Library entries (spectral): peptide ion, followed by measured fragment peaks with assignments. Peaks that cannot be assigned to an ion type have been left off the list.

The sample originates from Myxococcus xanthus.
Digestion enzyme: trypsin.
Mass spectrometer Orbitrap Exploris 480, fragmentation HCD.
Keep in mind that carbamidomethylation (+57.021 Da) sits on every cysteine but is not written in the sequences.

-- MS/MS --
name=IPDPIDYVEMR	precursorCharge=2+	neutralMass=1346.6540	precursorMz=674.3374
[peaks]
[306.16,19] y2
[326.17,22] b3
[511.75,77] y8²⁺
[569.26,19] y9²⁺
[617.79,54] y10²⁺
[697.33,19] y5
[812.36,42] y6
[925.44,17] y7
[1022.50,100] y8
[1234.59,18] y10
Conf.: almost certain, 99%

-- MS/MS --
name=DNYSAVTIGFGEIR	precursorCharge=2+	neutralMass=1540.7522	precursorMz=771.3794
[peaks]
[288.20,14] y2
[393.14,18] b3
[462.16,14] b4-H2O
[474.27,13] y4
[533.20,20] b5-H2O
[534.19,9] b5-NH3
[621.33,11] y5
[678.36,75] y6
[791.44,39] y7
[892.49,100] y8
[991.55,63] y9
[1062.60,37] y10
[1149.63,52] y11
[1312.68,11] y12
Conf.: almost certain, 99%

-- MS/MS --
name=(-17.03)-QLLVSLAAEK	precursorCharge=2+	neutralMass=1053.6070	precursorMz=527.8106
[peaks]
[258.15,4] y2-H2O
[272.12,3] internal AAE
[272.16,5] internal SLA
[276.15,7] y2
[310.21,5] a3
[338.21,25] b3
[343.20,4] internal SLAA
[359.21,2] y7²⁺
[409.28,7] a4
[418.23,15] y4
[437.28,4] b4
[506.30,3] b5-H2O
[524.31,2] b5
[531.31,13] y5
[600.33,2] y6-H2O
[618.35,100] y6
[717.42,30] y7
[830.50,4] y8
Conf.: almost certain, 99%